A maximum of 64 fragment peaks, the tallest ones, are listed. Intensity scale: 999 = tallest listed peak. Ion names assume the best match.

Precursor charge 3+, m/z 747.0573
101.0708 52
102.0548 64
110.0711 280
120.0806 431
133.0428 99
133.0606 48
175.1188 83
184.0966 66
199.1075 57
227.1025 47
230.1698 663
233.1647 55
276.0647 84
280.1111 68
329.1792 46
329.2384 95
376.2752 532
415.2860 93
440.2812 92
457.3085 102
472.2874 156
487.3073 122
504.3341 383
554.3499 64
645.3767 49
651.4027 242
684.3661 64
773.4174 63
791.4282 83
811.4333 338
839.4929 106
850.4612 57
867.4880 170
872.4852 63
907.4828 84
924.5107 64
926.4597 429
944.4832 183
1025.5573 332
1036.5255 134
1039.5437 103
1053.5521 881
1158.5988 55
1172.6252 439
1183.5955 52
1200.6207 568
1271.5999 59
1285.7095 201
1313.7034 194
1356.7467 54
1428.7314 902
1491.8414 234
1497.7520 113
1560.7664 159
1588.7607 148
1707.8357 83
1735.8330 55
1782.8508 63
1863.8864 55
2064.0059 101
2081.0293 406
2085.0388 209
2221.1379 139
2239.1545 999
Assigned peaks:
y_1: 376.28
y_2: 504.33
y_4: 811.43
y_5: 926.46
y_6: 1039.54
y_13: 1782.85
b_2: 457.31
b_6: 867.49
b_7: 924.51
b_8: 1053.55
b_9: 1200.62
b_10: 1313.70
b_11: 1428.73
b_12: 1588.76
b_13: 1735.83
b_14: 1863.89
y_2-NH3: 487.31
b_2-NH3: 440.28
b_6-NH3: 850.46
b_7-NH3: 907.48
b_8-NH3: 1036.53
b_9-NH3: 1183.60
a_6: 839.49
a_8: 1025.56
a_9: 1172.63
a_10: 1285.71
a_12: 1560.77
a_13: 1707.84
precursor: 2239.15
int. DC[Carbamidomethyl]: 276.06
immonium Q: 101.07
immonium E: 102.05
immonium F: 120.08
immonium C(cam): 133.04
tag ion: 230.17
Proposed sequence: [TMT6plex]-ARPPSEGEFIDC[Carbamidomethyl]FQK[TMT6plex]
Conf.: very high, 99%
Modified residues: a TMT 6/10/11-plex tag on the N-terminus, carbamidomethylation on C12 and a TMT 6/10/11-plex tag on K15
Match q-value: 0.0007
Order not shown by the fragments: A1-R2, P3-E6

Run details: The sample material stems from Homo sapiens. Sample conditions: material: esophageal biopsy; multiplexed: Barrett's esophagus, paired adjacent normal and non-Barrett's control biopsies. The peptides result from digestion with trypsin. Mass spectrometer used: Q Exactive HF-X. Note that fragments of known charge are reported as if singly charged.